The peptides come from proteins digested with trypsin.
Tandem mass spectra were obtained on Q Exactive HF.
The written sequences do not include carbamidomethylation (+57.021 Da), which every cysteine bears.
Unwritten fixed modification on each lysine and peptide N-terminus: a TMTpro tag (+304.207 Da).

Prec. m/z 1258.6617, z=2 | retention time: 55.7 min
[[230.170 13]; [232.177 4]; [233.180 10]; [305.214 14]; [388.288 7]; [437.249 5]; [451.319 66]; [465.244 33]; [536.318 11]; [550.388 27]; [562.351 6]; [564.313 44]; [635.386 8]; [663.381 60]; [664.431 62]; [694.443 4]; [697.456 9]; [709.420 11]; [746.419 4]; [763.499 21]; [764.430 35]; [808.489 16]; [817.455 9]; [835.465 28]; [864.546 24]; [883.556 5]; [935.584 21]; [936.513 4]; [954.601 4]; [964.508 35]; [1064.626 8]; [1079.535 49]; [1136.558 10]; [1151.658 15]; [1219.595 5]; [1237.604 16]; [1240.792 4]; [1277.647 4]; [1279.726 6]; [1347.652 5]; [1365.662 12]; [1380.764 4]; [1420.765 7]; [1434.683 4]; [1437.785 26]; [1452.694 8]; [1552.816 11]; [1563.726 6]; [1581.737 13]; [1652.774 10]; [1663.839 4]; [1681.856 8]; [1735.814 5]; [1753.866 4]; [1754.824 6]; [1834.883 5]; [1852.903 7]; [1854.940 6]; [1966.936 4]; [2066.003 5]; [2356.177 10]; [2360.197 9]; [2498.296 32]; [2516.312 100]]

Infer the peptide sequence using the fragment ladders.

The precursor's neutral mass is 2515.309 Da, given m/z 1258.6617 and charge 2+.

y series, C-terminal residue first, counted from water plus a proton (19.018):
y1 451.319: +432.301 = K(+304.21)
y2 550.388: +99.069 = V
y3 664.431: +114.043 = N
y4 763.499: +99.068 = V
y5 864.546: +101.047 = T
y6 935.584: +71.038 = A
y7 1064.626: +129.042 = E
y8 1151.658: +87.032 = S
y9 1279.726: +128.068 = Q
y10 1380.764: +101.038 = T
y11 1437.785: +57.021 = G
y12 1552.816: +115.031 = D
y13 1681.856: +129.040 = E
MH+ - last y ion: 834.46 = a gap, not read here

b-ion series, N-terminus onward, starting at 1.007 (a proton):
b1 465.244: +464.237 = C(+57.02) with the terminal +304.21
b2 564.313: +99.069 = V
b3 663.381: +99.068 = V
b4 764.430: +101.049 = T
b5 835.465: +71.035 = A
b6 964.508: +129.043 = E
b7 1079.535: +115.027 = D
b8 1136.558: +57.023 = G
b9 1237.604: +101.046 = T
b10 1365.662: +128.058 = Q
b11 1452.694: +87.032 = S
b12 1581.737: +129.043 = E
b13 1652.774: +71.037 = A
b15 1852.903: +200.129 = a gap (could be L/I + S, or T + V, in either order)
b16 1966.936: +114.033 = N
b17 2066.003: +99.067 = V
End of the b ladder to MH+ - H2O: 432.30 = K(+304.21)

It matches CVVTAEDGTQSEATVNVK, which is 2515.309 Da by calculation.

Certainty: firm, 99%
Peak annotations: 305.214 = whole tag, 437.249 = a1, 451.319 = y1, 465.244 = b1, 536.318 = a2, 550.388 = y2, 564.313 = b2, 635.386 = a3, 663.381 = b3, 664.431 = y3, 746.419 = b4-18, 763.499 = y4, 764.430 = b4, 817.455 = b5-18, 835.465 = b5, 864.546 = y5, 935.584 = y6, 936.513 = a6, 964.508 = b6, 1064.626 = y7, 1079.535 = b7, 1136.558 = b8, 1151.658 = y8, 1219.595 = b9-18, 1237.604 = b9, 1279.726 = y9, 1347.652 = b10-18, 1365.662 = b10, 1380.764 = y10, 1420.765 = y11-17, 1434.683 = b11-18, 1437.785 = y11, 1452.694 = b11, 1552.816 = y12, 1563.726 = b12-18, 1581.737 = b12, 1652.774 = b13, 1663.839 = y13-18, 1681.856 = y13, 1735.814 = b14-18, 1834.883 = b15-18, 1852.903 = b15, 1966.936 = b16, 2066.003 = b17, 2516.312 = precursor